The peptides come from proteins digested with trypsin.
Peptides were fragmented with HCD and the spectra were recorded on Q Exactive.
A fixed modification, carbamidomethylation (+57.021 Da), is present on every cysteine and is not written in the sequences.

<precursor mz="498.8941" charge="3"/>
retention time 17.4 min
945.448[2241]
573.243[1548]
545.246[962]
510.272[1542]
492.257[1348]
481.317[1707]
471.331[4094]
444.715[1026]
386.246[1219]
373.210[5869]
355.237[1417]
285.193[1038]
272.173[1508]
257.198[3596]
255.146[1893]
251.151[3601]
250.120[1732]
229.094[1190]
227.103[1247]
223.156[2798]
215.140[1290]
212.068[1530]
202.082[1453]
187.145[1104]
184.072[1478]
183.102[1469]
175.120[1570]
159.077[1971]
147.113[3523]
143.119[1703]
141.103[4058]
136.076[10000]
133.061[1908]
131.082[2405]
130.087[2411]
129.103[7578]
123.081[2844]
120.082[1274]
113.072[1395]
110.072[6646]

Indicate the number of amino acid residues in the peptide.
A total of 13 residues.

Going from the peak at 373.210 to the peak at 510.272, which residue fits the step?
Spacing 137.062 -> histidine (H), residue mass 137.059.

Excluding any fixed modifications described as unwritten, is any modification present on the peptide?
No, nothing to report.

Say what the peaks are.
147.11  y1
373.21  y3
510.27  y4
444.72  y7^2
945.45  y8
159.08  b2
129.10  y1-18
130.09  y1-17
492.26  y4-18
131.08  a2
110.07  imm H
136.08  imm Y

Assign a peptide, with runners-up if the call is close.
- ASNNYGSYQHPEK (firm, 99%)

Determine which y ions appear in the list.
y1, y3, y4, y7 and y8.

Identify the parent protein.
dTDP-glucose 4,6-dehydratase (Rmlb, Q1Q3G8, Kuenenia stuttgartiensis), residues 177 to 189.

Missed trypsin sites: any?
Missed sites: 0.